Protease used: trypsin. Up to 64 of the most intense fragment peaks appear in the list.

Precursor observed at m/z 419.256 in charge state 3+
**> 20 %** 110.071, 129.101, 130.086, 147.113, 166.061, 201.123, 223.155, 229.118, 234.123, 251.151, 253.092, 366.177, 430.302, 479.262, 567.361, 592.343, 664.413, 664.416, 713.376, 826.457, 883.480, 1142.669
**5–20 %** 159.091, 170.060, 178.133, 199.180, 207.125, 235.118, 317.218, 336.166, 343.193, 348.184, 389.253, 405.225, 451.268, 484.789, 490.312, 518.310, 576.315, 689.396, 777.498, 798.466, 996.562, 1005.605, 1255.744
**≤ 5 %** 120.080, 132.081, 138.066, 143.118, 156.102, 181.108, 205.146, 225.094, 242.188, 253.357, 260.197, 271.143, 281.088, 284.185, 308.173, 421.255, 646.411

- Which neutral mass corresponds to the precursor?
  Take the m/z, subtract 1.00728, multiply what remains by 3, and you get 1254.746 Da.

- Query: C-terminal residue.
  Lysine, i.e. K.

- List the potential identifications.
  1. LHDILPHLGIK - 99%

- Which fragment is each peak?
  110.071,imm H
129.101,y1-H2O
130.086,y1-NH3
147.113,y1
201.123,internal DI-CO
207.125,internal PH-CO
223.155,a2
229.118,internal DI
235.118,internal PH
242.188,y2-H2O
251.151,b2
253.092,internal HD
260.197,y2
284.185,y5++
308.173,internal HLG
317.218,y3
366.177,b3
389.253,y7++
405.225,internal PHLG
421.255,internal HLGI
430.302,y4
451.268,a4
479.262,b4
518.310,internal PHLGI
567.361,y5
592.343,b5
664.413,y6
689.396,b6
777.498,y7
798.466,a7
826.457,b7
996.562,b9
1005.605,y9
1142.669,y10
1255.744,precursor

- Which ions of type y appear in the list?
  y1, y2, y3, y4, y5, y6, y7, y9 and y10.